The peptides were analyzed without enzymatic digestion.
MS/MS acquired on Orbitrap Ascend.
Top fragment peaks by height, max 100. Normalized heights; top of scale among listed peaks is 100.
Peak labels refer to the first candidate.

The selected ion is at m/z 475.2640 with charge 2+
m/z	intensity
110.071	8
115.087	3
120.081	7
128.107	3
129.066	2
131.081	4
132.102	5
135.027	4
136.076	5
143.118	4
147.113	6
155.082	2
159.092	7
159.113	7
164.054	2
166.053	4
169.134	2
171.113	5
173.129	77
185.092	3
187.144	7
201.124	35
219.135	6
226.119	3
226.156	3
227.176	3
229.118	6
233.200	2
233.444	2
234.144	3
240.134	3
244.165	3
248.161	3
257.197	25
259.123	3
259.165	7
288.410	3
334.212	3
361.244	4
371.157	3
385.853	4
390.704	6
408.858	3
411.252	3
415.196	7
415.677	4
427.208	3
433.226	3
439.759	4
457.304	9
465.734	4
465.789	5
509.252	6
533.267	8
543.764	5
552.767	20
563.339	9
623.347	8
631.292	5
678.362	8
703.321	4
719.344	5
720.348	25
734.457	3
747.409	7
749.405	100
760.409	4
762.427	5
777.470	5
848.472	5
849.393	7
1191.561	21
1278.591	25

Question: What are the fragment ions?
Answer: 147.11 y1 +K, 248.16 y2 +T, 361.24 y3 +L, 563.34 y5 +TT, 678.36 y6 +D, 749.41 y7 +A, 848.47 y8 +V, 201.12 b2 +TV, 173.13 a2, 244.17 a3

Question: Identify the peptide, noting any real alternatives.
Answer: TVADTTLTK
ID confidence: high

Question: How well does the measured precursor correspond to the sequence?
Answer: The error is +0.7 ppm, given a calculated m/z of 475.2637.